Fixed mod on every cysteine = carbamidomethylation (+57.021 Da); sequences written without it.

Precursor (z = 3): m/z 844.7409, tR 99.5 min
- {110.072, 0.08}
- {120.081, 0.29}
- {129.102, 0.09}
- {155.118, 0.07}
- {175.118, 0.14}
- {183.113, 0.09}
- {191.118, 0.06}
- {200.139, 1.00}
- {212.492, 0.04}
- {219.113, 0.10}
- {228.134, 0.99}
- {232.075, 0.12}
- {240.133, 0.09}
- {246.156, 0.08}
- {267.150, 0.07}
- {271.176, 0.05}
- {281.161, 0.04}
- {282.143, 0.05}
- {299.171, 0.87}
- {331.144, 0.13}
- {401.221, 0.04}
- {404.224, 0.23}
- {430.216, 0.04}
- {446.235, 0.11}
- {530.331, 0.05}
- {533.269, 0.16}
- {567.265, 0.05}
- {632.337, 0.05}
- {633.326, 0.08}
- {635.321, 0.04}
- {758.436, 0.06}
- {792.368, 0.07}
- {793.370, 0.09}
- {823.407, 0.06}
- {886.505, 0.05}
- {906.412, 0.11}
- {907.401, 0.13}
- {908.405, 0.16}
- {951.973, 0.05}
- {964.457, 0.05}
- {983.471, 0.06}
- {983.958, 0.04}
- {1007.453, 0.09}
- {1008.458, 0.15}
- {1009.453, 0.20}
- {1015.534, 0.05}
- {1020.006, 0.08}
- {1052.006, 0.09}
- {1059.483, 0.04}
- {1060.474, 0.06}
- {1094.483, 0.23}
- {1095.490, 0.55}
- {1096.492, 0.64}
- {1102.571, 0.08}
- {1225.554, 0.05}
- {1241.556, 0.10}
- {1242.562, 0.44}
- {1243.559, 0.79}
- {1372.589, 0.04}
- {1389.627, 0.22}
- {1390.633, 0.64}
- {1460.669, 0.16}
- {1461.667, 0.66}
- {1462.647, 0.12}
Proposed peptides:
1. ACVVHGSDLKDM(+15.99)TSEQLDEILR, very likely
Mods: oxidation on M12
Monoisotopic mass: 2531.1996 Da
Mass error: +0.5 ppm
Explained intensity: 10%
Cleavages seen: 10 of 21
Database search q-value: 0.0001
Species: Mus musculus
Measured neutral mass: 2531.201 Da
What each peak is:
- {110.072, 0.08} [immonium H]
- {120.081, 0.29} [none]
- {129.102, 0.09} [none]
- {155.118, 0.07} [none]
- {175.118, 0.14} [y1+]
- {183.113, 0.09} [none]
- {191.118, 0.06} [none]
- {200.139, 1.00} [none]
- {212.492, 0.04} [none]
- {219.113, 0.10} [none]
- {228.134, 0.99} [none]
- {232.075, 0.12} [b2+]
- {240.133, 0.09} [none]
- {246.156, 0.08} [none]
- {267.150, 0.07} [none]
- {271.176, 0.05} [y2-NH3+]
- {281.161, 0.04} [none]
- {282.143, 0.05} [none]
- {299.171, 0.87} [none]
- {331.144, 0.13} [b3+]
- {401.221, 0.04} [none]
- {404.224, 0.23} [none]
- {430.216, 0.04} [b4+]
- {446.235, 0.11} [none]
- {530.331, 0.05} [y4+]
- {533.269, 0.16} [none]
- {567.265, 0.05} [b5+]
- {632.337, 0.05} [none]
- {633.326, 0.08} [none]
- {635.321, 0.04} [none]
- {758.436, 0.06} [y6+]
- {792.368, 0.07} [none]
- {793.370, 0.09} [none]
- {823.407, 0.06} [prec-CH4SO+++]
- {886.505, 0.05} [y7+]
- {906.412, 0.11} [none]
- {907.401, 0.13} [none]
- {908.405, 0.16} [none]
- {951.973, 0.05} [none]
- {964.457, 0.05} [none]
- {983.471, 0.06} [y17++]
- {983.958, 0.04} [none]
- {1007.453, 0.09} [none]
- {1008.458, 0.15} [none]
- {1009.453, 0.20} [none]
- {1015.534, 0.05} [y8+]
- {1020.006, 0.08} [y18-CH4SO++]
- {1052.006, 0.09} [y18++]
- {1059.483, 0.04} [none]
- {1060.474, 0.06} [none]
- {1094.483, 0.23} [none]
- {1095.490, 0.55} [none]
- {1096.492, 0.64} [none]
- {1102.571, 0.08} [y9+]
- {1225.554, 0.05} [none]
- {1241.556, 0.10} [none]
- {1242.562, 0.44} [none]
- {1243.559, 0.79} [none]
- {1372.589, 0.04} [none]
- {1389.627, 0.22} [none]
- {1390.633, 0.64} [none]
- {1460.669, 0.16} [none]
- {1461.667, 0.66} [none]
- {1462.647, 0.12} [none]
Likely co-fragmented peptide: NIAFFSTNCVEGTAR, 2+, precursor 843.90. Ions: b2+ 228.134, y2+ 246.156, b3+ 299.171, y4+ 404.224, y5+ 533.269, y6+ 632.337, y7+ 792.368, y8+ 906.412, y9+ 1007.453, y10+ 1094.483, y11+ 1241.556

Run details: Sample: Mus musculus. Sample conditions: genotype: wild type; material: forebrain; extract: integral membrane fraction (carbonate-extracted); time: adult. The enzyme used for digestion was trypsin.